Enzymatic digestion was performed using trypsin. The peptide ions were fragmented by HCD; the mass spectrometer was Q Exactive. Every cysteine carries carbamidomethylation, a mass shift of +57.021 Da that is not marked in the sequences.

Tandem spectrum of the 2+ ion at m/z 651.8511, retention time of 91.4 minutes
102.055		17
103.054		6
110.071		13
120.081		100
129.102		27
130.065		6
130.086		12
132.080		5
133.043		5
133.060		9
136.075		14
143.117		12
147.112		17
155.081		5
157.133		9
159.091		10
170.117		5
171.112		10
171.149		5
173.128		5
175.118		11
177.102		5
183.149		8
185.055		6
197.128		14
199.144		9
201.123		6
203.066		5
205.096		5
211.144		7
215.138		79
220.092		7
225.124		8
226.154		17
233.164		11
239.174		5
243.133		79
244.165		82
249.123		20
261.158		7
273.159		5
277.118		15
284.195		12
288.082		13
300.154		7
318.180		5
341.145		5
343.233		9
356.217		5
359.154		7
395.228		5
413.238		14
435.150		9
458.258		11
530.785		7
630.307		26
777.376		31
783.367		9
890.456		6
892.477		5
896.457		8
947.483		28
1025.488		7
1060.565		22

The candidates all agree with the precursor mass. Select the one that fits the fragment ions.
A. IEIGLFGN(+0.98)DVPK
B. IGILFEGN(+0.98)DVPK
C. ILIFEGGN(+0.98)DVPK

A
Matched b and y ion counts: 13 for A, 7 for B and 5 for C.

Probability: 0.98
Explained peaks: y1 147.11 | y2 244.17 | y3 343.23 | y4 458.26 | y6 630.31 | y7 777.38 | y8 890.46 | y9 947.48 | y10 1060.57 | y10++ 530.79 | b2 243.13 | b3 356.22 | b4 413.24 | y1-H2O 129.10 | y1-NH3 130.09 | y2-H2O 226.15 | b2-H2O 225.12 | b4-H2O 395.23 | a2 215.14 | IG-CO internal 143.12 | IG internal 171.11 | FG-CO internal 177.10 | VP internal 197.13 | FG internal 205.10 | LF-CO internal 233.16 | LF internal 261.16 | IGL internal 284.20 | GN(+0.98)D internal 288.08 | EIG internal 300.15 | GLF internal 318.18 | FGN(+0.98)D internal 435.15 | imm(E) 102.06 | imm(F) 120.08